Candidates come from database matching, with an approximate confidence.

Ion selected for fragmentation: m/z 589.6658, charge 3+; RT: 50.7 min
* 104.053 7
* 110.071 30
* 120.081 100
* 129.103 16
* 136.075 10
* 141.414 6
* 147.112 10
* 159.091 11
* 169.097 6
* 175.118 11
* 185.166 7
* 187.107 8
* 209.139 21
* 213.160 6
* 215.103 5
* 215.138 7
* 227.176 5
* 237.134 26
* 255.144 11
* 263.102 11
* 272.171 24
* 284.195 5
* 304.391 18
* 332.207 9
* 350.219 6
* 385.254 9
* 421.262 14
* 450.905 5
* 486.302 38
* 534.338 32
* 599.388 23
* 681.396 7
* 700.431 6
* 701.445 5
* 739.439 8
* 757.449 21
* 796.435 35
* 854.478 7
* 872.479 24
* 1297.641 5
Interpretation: HVLALFDVDGTLTIPR
Estimated confidence: 99%
Alternative assignments: n/a
Modifications: none | Molecular formula: C81H131N21O23 | Calculated mass: 1765.9727 Da | Intensity explained: 83% | Measured neutral mass: 1765.976 Da | Residues the ladder does not order: H1-V2
Matched peaks:
* 104.053 7 <?>
* 110.071 30 <immonium H>
* 120.081 100 <immonium F>
* 129.103 16 <?>
* 136.075 10 <?>
* 141.414 6 <?>
* 147.112 10 <?>
* 159.091 11 <?>
* 169.097 6 <?>
* 175.118 11 <y1>
* 185.166 7 <int(VL-CO)>
* 187.107 8 <int(DV-CO)>
* 209.139 21 <a2>
* 213.160 6 <int(VL)>
* 215.103 5 <int(DV)>
* 215.138 7 <int(TL)>
* 227.176 5 <?>
* 237.134 26 <b2>
* 255.144 11 <y2-NH3>
* 263.102 11 <int(FD)>
* 272.171 24 <y2>
* 284.195 5 <int(VLA)>
* 304.391 18 <?>
* 332.207 9 <b3-H2O>
* 350.219 6 <b3>
* 385.254 9 <y3>
* 421.262 14 <b4>
* 450.905 5 <?>
* 486.302 38 <y4>
* 534.338 32 <b5>
* 599.388 23 <y5>
* 681.396 7 <b6>
* 700.431 6 <y6>
* 701.445 5 <?>
* 739.439 8 <y7-H2O>
* 757.449 21 <y7>
* 796.435 35 <b7>
* 854.478 7 <y8-H2O>
* 872.479 24 <y8>
* 1297.641 5 <?>

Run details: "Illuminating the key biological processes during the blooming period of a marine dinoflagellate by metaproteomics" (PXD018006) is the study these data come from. In terms of species, the sample is from Prorocentrum donghaiense. Experimental condition: material: cells (field phytoplankton); setting: coastal sea, dinoflagellate bloom area; extract: tryptic peptides, high-pH reversed-phase fraction. Proteins were digested with trypsin. Acquisition: HCD on Q Exactive HF.